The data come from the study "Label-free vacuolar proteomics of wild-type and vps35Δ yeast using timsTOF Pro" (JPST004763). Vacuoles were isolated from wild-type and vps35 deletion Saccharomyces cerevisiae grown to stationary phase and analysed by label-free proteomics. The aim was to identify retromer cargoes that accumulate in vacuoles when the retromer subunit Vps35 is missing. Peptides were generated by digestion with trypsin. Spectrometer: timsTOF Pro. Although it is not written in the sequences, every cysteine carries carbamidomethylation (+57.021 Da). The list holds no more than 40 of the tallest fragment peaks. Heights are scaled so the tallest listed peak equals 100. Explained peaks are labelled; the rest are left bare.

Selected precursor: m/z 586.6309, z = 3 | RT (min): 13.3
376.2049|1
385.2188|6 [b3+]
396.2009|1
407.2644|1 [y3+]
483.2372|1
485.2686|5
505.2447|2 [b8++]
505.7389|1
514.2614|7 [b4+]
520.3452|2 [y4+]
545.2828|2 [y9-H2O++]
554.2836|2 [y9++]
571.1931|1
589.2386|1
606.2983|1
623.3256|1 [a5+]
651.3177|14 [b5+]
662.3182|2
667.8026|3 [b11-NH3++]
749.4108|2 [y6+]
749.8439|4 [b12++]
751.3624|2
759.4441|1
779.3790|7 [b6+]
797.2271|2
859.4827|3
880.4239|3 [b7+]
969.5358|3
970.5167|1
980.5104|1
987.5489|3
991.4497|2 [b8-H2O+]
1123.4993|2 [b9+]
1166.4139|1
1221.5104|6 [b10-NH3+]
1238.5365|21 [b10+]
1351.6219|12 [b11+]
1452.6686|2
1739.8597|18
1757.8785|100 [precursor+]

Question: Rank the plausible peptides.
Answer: {"RIDEHQTENDLFIK": "confident, 99%"}

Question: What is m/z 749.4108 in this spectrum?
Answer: You are looking at y6+ at m/z 749.4108, which corresponds to the last 6 residues (NDLFIK), charge 1+.

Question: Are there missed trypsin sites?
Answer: No cut occurred after R1, so the count is 1.

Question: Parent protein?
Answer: Vacuolar protein sorting-associated protein 33 (VPS33, P20795), residues 247 to 260.